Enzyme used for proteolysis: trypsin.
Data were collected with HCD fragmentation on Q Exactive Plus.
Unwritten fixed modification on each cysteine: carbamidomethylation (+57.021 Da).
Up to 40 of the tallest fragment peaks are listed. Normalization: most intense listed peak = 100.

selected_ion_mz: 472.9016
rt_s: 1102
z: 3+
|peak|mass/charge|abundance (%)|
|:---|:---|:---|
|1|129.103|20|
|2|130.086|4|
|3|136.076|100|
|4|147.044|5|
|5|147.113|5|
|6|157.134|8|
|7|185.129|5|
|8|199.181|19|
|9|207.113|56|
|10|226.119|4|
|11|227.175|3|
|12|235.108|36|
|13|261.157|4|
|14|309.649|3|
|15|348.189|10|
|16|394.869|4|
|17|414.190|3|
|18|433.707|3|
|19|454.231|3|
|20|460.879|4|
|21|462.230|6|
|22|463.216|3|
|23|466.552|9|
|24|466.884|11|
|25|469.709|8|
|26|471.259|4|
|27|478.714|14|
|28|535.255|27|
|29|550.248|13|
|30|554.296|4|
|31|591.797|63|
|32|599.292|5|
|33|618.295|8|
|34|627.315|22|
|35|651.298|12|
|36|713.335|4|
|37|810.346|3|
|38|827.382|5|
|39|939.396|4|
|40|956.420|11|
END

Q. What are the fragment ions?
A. 129.103 y1-H2O, 130.086 y1-NH3, 136.076 Y immonium, 147.113 y1, 157.134 int. AL-CO, 185.129 int. AL, 199.181 int. LI-CO, 207.113 a2, 227.175 int. LI, 235.108 b2, 261.157 y2, 348.189 b3, 394.869 y10+++, 414.190 y7++, 462.230 y4, 469.709 y8-H2O++, 478.714 y8++, 535.255 y9++, 591.797 y10++, 599.292 y5, 627.315 y11++, 713.335 y6, 810.346 y7-NH3, 827.382 y7, 939.396 y8-NH3, 956.420 y8

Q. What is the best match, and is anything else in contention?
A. YALIENNHSNNK
Confidence in the match: 0.99
Other candidates: none found
Another precursor seems to contribute: KLDNM(+15.99)FTSDSNK [z=3] - 463.216 y4, 471.259 b4, 550.248 y5, 618.295 b5, 651.298 y6